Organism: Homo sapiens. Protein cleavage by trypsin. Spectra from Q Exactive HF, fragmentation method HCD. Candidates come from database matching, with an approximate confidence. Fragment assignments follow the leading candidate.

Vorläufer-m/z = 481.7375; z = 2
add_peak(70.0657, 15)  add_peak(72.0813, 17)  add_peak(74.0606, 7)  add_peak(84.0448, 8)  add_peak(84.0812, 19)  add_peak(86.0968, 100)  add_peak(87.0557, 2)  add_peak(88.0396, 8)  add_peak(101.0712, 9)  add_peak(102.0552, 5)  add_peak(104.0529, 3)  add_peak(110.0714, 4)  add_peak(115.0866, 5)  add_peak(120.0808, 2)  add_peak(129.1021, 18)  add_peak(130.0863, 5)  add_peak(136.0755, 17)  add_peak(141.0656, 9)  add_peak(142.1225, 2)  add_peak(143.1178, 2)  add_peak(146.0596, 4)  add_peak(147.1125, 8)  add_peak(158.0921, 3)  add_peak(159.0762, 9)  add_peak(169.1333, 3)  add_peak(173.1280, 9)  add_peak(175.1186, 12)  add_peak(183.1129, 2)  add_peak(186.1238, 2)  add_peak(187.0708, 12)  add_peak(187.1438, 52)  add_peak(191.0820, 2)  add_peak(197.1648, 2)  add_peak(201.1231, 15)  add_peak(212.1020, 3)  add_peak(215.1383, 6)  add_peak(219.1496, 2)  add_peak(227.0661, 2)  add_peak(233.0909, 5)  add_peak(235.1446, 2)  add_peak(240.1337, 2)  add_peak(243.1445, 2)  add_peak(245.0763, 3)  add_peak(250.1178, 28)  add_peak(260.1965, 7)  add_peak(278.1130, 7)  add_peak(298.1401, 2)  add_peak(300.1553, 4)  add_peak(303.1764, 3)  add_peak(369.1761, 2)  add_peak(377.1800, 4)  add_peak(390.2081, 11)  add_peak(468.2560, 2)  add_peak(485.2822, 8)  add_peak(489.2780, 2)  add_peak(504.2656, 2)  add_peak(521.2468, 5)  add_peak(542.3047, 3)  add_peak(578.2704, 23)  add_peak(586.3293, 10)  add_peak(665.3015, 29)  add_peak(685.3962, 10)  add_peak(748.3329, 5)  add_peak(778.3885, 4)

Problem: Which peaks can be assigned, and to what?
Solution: 147.1125 (y_1); 260.1965 (y_2); 504.2656 (y_4); 748.3329 (y_6); 215.1383 (b_2); 129.1021 (y_1-H2O); 130.0863 (y_1-NH3); 74.0606 (a_1); 187.1438 (a_2); 84.0448 (imm. E-H2O); 84.0812 (imm. K-NH3); 86.0968 (imm. L/I); 88.0396 (imm. D); 102.0552 (imm. E)

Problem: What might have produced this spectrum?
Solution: TIEDEDLK, probable, 95%
Probable second peptide in the scan: NYVTPVNR/2 at m/z 481.76, with 175.1186 (y_1); 278.1130 (b_2); 377.1800 (b_3); 485.2822 (y_4); 586.3293 (y_5); 685.3962 (y_6)